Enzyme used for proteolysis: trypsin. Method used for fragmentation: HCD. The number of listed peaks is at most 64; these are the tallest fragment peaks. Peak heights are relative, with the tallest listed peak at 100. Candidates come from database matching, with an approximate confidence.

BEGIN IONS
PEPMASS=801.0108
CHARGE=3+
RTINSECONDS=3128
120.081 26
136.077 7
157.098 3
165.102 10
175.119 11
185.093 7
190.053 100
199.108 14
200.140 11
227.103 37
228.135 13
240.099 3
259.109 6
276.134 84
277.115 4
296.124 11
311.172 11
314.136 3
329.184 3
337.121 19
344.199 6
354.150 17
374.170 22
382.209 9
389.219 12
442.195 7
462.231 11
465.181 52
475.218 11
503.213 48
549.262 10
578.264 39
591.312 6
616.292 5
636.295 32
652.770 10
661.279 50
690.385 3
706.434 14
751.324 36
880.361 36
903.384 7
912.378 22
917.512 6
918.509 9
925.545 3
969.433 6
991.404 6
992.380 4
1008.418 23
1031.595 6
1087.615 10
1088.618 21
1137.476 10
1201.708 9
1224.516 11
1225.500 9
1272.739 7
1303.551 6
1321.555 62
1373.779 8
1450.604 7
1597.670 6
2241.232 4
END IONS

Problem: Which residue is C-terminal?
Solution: Arginine [R].

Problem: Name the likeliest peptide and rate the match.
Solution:
- [Acetyl]-M[Oxidation]FQIPEFEPSEQEDSSSAER (very strong, 99%)

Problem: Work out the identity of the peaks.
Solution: 120.081 -> immonium F; 157.098 -> int PS-CO; 175.119 -> y1; 185.093 -> int PS; 190.053 -> b1; 199.108 -> int PE-CO; 227.103 -> int PE; 276.134 -> int FQ; 296.124 -> int EPS-H2O; 314.136 -> int EPS; 337.121 -> b2; 374.170 -> int PEF; 389.219 -> int FQI; 442.195 -> int PSEQ; 462.231 -> y4; 465.181 -> b3; 503.213 -> int PEFE; 549.262 -> y5; 578.264 -> b4; 636.295 -> y6; 652.770 -> y12-NH3++; 661.279 -> y12++; 751.324 -> y7; 880.361 -> y8; 903.384 -> y16-H2O++; 912.378 -> y16++; 991.404 -> y9-NH3; 1008.418 -> y9; 1137.476 -> y10; 1224.516 -> y11; 1303.551 -> y12-H2O; 1321.555 -> y12; 1450.604 -> y13; 1597.670 -> y14